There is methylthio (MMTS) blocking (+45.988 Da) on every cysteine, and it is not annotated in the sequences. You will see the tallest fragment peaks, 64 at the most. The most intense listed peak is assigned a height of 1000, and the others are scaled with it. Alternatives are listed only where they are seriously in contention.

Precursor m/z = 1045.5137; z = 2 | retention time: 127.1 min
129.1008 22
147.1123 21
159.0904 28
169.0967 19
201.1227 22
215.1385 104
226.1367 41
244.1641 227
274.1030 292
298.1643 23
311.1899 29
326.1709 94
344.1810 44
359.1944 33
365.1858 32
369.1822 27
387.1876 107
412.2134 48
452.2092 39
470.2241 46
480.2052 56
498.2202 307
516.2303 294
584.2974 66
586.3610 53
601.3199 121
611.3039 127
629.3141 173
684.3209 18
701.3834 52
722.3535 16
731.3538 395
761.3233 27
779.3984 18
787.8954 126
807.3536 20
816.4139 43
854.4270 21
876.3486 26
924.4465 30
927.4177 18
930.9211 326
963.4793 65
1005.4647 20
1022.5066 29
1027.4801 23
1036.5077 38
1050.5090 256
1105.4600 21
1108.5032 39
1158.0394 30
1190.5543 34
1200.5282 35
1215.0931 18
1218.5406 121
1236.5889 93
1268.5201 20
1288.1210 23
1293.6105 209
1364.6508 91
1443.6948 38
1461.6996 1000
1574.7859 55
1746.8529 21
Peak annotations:
129.1008,y1-H2O
147.1123,y1
159.0904,imm(W)
169.0967,internal PA
215.1385,a2
244.1641,y2
274.1030,internal TGD
326.1709,b3-H2O
344.1810,b3
387.1876,internal LTGD
498.2202,b5-H2O
516.2303,b5
586.3610,y6
601.3199,a6
611.3039,b6-H2O
629.3141,b6
701.3834,y7
722.3535,y14-H2O++
731.3538,y14++
779.3984,b8-H2O
787.8954,y15++
816.4139,y8
854.4270,b9
924.4465,y18++
963.4793,y9
1036.5077,precursor-H2O++
1050.5090,y10
1236.5889,y11
1293.6105,y12
1364.6508,y13
1443.6948,y14-H2O
1461.6996,y14
1574.7859,y15
Best match: ELTGDLPAGWSFDDATGLPK, 0.90
Calculated monoisotopic mass: 2089.0004 Da | Matched intensity: 77% | Bond coverage: 14 of 19 | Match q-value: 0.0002 | Organism: Heligmosomoides polygyrus

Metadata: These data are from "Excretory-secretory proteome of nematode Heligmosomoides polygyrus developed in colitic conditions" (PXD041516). The sample was sourced from Heligmosomoides polygyrus bakeri. Sample conditions: material: excretory-secretory products; time: L4 stage (6 days post infection). Peptides were generated by digestion with trypsin. Spectra from LTQ Orbitrap Elite.